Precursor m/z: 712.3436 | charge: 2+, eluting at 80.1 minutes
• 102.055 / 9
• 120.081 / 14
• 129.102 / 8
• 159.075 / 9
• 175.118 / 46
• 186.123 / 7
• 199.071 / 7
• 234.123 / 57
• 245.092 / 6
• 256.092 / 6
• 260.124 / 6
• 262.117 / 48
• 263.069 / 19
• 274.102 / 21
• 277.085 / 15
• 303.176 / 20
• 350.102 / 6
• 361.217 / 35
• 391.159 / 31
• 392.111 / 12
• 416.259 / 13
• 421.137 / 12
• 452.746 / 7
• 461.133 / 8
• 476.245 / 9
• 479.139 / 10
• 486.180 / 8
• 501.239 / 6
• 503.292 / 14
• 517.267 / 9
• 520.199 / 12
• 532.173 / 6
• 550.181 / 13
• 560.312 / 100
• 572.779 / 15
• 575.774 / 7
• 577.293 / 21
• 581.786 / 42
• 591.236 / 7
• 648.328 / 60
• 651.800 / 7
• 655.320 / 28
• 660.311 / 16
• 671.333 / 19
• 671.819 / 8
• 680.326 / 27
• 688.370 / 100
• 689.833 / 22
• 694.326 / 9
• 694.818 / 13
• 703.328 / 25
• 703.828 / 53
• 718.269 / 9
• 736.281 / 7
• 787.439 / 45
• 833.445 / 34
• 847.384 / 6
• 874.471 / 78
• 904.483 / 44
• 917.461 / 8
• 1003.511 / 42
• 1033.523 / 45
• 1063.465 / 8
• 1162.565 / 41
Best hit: NFEEAK[Carbamidomethyl]ATDSVR, 0.90
PTMs: carbamidomethylation on K6; Formula: C59H94N18O23; Calculated monoisotopic mass: 1422.6739 Da; Precursor mass error: -0.9 ppm; Measured neutral mass: 1422.673 Da
Annotated peaks: 102.06: imm. E, 120.08: imm. F, 175.12: y1, 234.12: a2, 245.09: b2-NH3, 262.12: b2, 361.22: y3, 391.16: b3, 452.75: y8(2+), 476.25: y4, 517.27: y9(2+), 520.20: b4, 572.78: y10-H2O(2+), 577.29: y5, 581.79: y10(2+), 591.24: b5, 648.33: y6, 655.32: y11(2+), 703.83: precursor-NH3(2+), 833.45: y7, 847.38: b7, 904.48: y8, 1033.52: y9, 1063.47: b9, 1162.57: y10

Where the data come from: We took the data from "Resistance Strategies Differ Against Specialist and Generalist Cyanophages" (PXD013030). The protease here was trypsin. Mass spectrometer: Q Exactive. Fragmentation method: HCD.